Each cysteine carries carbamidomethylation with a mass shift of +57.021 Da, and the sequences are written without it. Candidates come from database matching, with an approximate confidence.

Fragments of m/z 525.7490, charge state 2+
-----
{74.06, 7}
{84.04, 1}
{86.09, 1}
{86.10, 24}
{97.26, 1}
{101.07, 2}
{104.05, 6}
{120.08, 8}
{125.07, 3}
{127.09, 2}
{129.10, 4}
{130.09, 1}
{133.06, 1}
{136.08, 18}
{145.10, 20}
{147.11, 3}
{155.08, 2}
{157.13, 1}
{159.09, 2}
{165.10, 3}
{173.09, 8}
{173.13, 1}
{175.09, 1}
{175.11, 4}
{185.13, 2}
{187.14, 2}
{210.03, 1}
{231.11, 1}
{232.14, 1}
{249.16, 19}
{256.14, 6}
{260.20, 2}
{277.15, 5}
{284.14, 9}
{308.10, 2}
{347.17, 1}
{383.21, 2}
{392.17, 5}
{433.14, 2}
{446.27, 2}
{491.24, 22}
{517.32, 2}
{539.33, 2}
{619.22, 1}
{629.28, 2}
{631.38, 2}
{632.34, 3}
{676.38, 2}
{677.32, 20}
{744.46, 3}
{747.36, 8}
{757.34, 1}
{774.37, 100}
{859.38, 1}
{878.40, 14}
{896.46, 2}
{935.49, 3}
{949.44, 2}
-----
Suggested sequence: TAMDDAWLK - 0.99
Modified residues: none
Formula: C46H71N11O15S
Calculated mass: 1049.4852 Da
Error: -1.6 ppm
Intensity explained: 29%
Bond coverage: 8 of 8
Measured neutral mass: 1049.483 Da
Ion assignments: y(1) (147.11), y(2) (260.20), y(3) (446.27), y(4) (517.32), y(5) (632.34), y(6) (747.36), y(7) (878.40), y(8) (949.44), b(2) (173.09), y(1)-H2O (129.10), y(1)-NH3 (130.09), b(2)-H2O (155.08), a(1) (74.06), a(2) (145.10), imm L/I (86.10), imm M (104.05), imm W (159.09)

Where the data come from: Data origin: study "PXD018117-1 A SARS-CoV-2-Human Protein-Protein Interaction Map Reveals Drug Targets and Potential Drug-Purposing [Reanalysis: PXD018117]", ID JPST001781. Affinity-purification mass spectrometry was used to map physical interactions between 26 SARS-CoV-2 proteins, used as baits, and human host proteins in cultured human cells, to find druggable host factors. Tagged SARS-CoV-2 proteins expressed in human cells, affinity purified with interacting host proteins, digested and analysed by LC-MS/MS on a Q Exactive Plus; results processed with MaxQuant. Cleavage enzyme: trypsin. The spectra were recorded on Q Exactive Plus.